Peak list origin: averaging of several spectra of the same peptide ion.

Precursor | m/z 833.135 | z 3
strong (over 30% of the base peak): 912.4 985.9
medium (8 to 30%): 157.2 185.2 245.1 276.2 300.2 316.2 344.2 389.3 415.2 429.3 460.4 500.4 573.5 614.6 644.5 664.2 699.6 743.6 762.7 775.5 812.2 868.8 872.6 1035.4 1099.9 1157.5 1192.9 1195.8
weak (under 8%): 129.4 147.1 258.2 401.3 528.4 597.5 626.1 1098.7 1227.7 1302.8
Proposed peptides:
1) LADEVFSIVGRDPLIEVAIALEK (prob. 99%)
Elemental formula: C114H189N27O35 | Calculated monoisotopic mass: 2496.3839 Da | Share of listed intensity explained: 81% | Cleavages seen: 19 of 22 | Stretches of unproven order: G10-D12
Assigned peaks:
147.1 → y1 +K
276.2 → y2 +E
389.3 → y3 +L
460.4 → y4 +A
573.5 → y5 +I
644.5 → y6 +A
743.6 → y7 +V
872.6 → y8 +E
1098.7 → y10 +LI
1195.8 → y11 +P
762.7 → y14++ +GRD
812.2 → y15++ +V
868.8 → y16++ +I
912.4 → y17++ +S
985.9 → y18++ +F
1035.4 → y19++ +V
1099.9 → y20++ +E
1157.5 → y21++ +D
1192.9 → y22++ +A
185.2 → b2 +LA
300.2 → b3 +D
429.3 → b4 +E
528.4 → b5 +V
1302.8 → b12
258.2 → y2-H2O
157.2 → a2
401.3 → a4
500.4 → a5

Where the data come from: Organism: Zea mays. Which fragmentation method? HCD. Fragment masses are of low resolution, good to about 0.5 m/z.